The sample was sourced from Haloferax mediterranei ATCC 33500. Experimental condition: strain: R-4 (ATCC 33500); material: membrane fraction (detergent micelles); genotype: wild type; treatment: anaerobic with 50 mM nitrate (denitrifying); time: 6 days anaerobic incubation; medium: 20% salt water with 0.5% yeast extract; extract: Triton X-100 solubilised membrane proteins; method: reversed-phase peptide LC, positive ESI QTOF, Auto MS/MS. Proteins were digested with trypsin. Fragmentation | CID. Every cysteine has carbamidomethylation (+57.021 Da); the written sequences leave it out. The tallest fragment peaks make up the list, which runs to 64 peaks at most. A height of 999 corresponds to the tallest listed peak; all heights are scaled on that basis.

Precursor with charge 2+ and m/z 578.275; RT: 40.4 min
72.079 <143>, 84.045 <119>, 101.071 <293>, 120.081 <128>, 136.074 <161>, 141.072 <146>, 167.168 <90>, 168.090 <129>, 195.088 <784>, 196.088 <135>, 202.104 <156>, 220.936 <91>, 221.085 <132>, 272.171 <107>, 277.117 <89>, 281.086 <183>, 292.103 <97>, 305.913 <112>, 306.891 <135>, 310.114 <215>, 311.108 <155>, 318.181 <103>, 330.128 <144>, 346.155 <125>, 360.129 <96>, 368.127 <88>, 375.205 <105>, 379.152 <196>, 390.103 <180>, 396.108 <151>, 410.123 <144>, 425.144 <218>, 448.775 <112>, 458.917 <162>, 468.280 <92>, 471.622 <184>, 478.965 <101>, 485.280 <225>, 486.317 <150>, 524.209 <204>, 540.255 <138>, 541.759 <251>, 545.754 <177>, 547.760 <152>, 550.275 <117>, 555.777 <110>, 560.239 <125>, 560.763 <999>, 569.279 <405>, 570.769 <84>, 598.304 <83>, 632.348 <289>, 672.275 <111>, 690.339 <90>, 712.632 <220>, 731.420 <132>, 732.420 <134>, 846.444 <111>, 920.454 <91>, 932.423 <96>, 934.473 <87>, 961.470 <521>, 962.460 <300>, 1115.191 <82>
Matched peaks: 272.171 [y2] | 485.280 [y5] | 632.348 [y6] | 731.420 [y7] | 846.444 [y8] | 961.470 [y9] | 195.088 [b2] | 310.114 [b3] | 425.144 [b4] | 524.209 [b5] | 292.103 [b3-H2O] | 569.279 [precursor-H2O²⁺] | 330.128 [DDV internal] | 72.079 [immonium V] | 120.081 [immonium F]
ID: GHDDVFGVGPR
Confidence in the match: 0.90
Calculated mass: 1154.5469 Da; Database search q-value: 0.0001